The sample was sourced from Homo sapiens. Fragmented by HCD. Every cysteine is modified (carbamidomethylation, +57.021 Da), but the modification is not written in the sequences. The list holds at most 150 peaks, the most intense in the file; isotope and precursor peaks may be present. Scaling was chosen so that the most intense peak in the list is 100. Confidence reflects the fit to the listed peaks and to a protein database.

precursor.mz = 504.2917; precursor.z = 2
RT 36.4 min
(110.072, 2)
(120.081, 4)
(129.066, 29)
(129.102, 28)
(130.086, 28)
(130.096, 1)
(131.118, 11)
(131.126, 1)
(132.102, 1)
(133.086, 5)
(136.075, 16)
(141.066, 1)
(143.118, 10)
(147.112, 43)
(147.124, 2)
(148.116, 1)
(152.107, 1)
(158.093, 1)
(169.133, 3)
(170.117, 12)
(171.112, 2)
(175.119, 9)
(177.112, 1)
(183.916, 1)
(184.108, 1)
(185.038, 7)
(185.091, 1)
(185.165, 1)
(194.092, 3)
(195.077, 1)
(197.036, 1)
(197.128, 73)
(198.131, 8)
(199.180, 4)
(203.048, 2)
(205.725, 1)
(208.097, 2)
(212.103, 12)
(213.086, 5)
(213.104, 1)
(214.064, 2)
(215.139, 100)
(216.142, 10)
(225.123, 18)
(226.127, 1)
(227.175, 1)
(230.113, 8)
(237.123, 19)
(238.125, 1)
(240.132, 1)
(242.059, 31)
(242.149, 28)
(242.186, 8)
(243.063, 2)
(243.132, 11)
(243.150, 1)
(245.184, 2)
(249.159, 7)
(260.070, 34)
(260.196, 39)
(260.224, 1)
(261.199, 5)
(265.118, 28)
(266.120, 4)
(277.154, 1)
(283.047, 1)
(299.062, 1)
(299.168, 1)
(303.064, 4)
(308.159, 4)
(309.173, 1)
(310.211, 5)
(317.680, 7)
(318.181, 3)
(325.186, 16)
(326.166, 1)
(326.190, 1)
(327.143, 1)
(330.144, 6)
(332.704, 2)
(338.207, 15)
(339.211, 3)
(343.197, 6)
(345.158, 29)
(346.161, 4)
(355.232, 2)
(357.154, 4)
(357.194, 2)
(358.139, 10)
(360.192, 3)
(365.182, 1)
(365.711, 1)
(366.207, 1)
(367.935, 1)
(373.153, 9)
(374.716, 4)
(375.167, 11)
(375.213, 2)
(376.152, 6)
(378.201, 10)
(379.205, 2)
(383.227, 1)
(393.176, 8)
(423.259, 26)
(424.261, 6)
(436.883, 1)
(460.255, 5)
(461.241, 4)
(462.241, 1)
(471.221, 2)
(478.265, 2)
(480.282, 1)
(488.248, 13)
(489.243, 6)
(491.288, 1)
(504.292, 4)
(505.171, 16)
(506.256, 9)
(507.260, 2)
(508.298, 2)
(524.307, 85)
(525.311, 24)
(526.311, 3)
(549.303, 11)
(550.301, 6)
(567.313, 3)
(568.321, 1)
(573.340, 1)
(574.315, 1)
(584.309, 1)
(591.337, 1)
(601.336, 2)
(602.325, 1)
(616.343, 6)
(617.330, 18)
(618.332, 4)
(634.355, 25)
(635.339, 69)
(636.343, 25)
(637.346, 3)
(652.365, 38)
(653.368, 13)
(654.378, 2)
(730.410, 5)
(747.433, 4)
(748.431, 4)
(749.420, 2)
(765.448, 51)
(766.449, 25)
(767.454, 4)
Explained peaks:
m/z 147.112: y1 +K
m/z 260.196: y2 +L
m/z 423.259: y3 +Y
m/z 524.307: y4 +T
m/z 652.365: y5 +Q
m/z 765.448: y6 +L
m/z 383.227: y6(2+)
m/z 243.132: b2 +EI
m/z 129.102: y1-H2O
m/z 130.086: y1-NH3
m/z 242.186: y2-H2O
m/z 634.355: y5-H2O
m/z 635.339: y5-NH3
m/z 317.680: y5-H2O(2+)
m/z 747.433: y6-H2O
m/z 374.716: y6-NH3(2+)
m/z 225.123: b2-H2O
m/z 338.207: b3-H2O
m/z 567.313: b5-H2O
m/z 215.139: a2
m/z 504.292: parent(2+)
m/z 199.180: internal IL-CO
m/z 212.103: internal QT-H2O
m/z 227.175: internal IL
m/z 230.113: internal QT
m/z 237.123: internal TY-CO
m/z 242.149: internal LQ
m/z 249.159: internal YL-CO
m/z 265.118: internal TY
m/z 277.154: internal YL
m/z 325.186: internal LQT-H2O
m/z 343.197: internal LQT
m/z 355.232: internal ILQ
m/z 360.192: internal TYL-H2O
m/z 375.167: internal QTY-H2O
m/z 378.201: internal TYL
m/z 393.176: internal QTY
m/z 506.256: internal LQTY
m/z 136.075: immonium Y
m/z 148.116: y1 iso1
m/z 213.104: internal QT-H2O iso1
m/z 216.142: a2 iso1
m/z 226.127: b2-H2O iso1
m/z 238.125: internal TY-CO iso1
m/z 261.199: y2 iso1
m/z 266.120: internal TY iso1
m/z 318.181: y5-H2O(2+) iso1
m/z 326.190: internal LQT-H2O iso1
m/z 339.211: b3-H2O iso1
m/z 379.205: internal TYL iso1
m/z 424.261: y3 iso1
m/z 507.260: internal LQTY iso1
m/z 525.311: y4 iso1
m/z 526.311: y4 iso2
m/z 568.321: b5-H2O iso1
m/z 636.343: y5-NH3 iso1
m/z 637.346: y5-NH3 iso2
m/z 653.368: y5 iso1
m/z 748.431: y6-H2O iso1
m/z 766.449: y6 iso1
m/z 767.454: y6 iso2
Candidate peptides:
1. EILQTYLK, 0.99
Mods: none
Error: -1.0 ppm
Order not fixed by the main ion series: E1-I2